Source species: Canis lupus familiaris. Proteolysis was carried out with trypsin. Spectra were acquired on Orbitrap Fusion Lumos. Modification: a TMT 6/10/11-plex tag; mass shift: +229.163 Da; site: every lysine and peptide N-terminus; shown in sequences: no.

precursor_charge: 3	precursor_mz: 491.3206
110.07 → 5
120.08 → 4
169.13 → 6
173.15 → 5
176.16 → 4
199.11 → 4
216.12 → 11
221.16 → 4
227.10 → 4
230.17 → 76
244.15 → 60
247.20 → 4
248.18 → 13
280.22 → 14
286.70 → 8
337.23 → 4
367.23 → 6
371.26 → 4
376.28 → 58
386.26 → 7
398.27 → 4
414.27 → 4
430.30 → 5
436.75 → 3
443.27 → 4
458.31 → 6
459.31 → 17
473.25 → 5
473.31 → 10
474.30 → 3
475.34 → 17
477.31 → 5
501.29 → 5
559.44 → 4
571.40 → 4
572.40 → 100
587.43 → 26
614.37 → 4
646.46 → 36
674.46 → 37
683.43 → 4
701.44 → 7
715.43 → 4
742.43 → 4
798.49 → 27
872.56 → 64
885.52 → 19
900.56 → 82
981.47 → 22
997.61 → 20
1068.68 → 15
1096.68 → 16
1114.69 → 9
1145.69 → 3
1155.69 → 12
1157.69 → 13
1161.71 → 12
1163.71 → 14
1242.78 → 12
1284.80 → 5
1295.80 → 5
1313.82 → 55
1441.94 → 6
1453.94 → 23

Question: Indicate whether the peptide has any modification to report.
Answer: Modifications to report: none.

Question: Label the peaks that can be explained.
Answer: y1 +K 376.28 | y2 +V 475.34 | y3 +P 572.40 | y3++ 286.70 | y4 +E 701.44 | y5 +P 798.49 | y6 +S 885.52 | y6++ 443.27 | b1 +K 587.43 | b2 +S 674.46 | b3++ +P 386.26 | b4 +E 900.56 | b5 +P 997.61 | b6 +V 1096.68 | y4-H2O 683.43 | a1 559.44 | a2 646.46 | a4 872.56 | a6 1068.68 | PE-CO internal 199.11 | PE internal 227.10 | cleaved tag 230.17

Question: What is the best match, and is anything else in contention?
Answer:
1. KSPEPVK: 0.99

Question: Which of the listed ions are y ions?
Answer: y1, y2, y3, y4, y5 and y6.

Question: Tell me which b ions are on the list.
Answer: b1, b2, b3, b4, b5 and b6.

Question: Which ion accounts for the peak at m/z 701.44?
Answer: The peak at m/z 701.44 comes from y4, that is, the last 4 residues (EPVK), charge 1+.